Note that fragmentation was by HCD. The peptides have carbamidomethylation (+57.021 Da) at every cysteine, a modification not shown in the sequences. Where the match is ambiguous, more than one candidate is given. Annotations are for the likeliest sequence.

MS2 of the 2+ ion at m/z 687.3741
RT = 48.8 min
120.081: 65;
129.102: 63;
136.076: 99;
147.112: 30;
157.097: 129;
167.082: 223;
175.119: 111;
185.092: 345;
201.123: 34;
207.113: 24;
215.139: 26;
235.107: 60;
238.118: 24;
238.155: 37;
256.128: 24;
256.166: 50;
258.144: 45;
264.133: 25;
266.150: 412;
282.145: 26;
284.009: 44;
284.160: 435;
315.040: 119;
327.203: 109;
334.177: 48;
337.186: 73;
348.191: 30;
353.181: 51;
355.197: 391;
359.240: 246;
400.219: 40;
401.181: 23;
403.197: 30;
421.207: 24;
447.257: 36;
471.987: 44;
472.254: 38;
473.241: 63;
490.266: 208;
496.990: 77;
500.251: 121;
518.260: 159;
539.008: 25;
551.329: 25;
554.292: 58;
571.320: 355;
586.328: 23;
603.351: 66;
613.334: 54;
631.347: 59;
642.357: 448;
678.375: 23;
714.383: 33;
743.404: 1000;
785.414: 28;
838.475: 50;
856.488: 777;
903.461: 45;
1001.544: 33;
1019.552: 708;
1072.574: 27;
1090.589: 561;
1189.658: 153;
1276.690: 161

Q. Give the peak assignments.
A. 175.119: y1 +R, 359.240: y3 +LA, 571.320: y5 +PD, 642.357: y6 +A, 743.404: y7 +T, 856.488: y8 +L, 1019.552: y9 +Y, 1090.589: y10 +A, 1189.658: y11 +V, 1276.690: y12 +S, 185.092: b2 +PS, 284.160: b3 +V, 355.197: b4 +A, 518.260: b5 +Y, 631.347: b6 +L, 554.292: y5-17, 838.475: y8-18, 1001.544: y9-18, 1072.574: y10-18, 586.328: y11-18^2, 167.082: b2-18, 266.150: b3-18, 337.186: b4-18, 500.251: b5-18, 613.334: b6-18, 714.383: b7-18, 785.414: b8-18, 157.097: a2, 256.166: a3, 327.203: a4, 490.266: a5, 603.351: a6, 678.375: precursor-18^2, 207.113: internal AY-28, 215.139: internal LT, 235.107: internal AY, 258.144: internal SVA, 334.177: internal VAY, 348.191: internal AYL, 421.207: internal SVAY, 447.257: internal VAYL, 136.076: immonium Y

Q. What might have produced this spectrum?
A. PSVAYLTAPDLAR 99%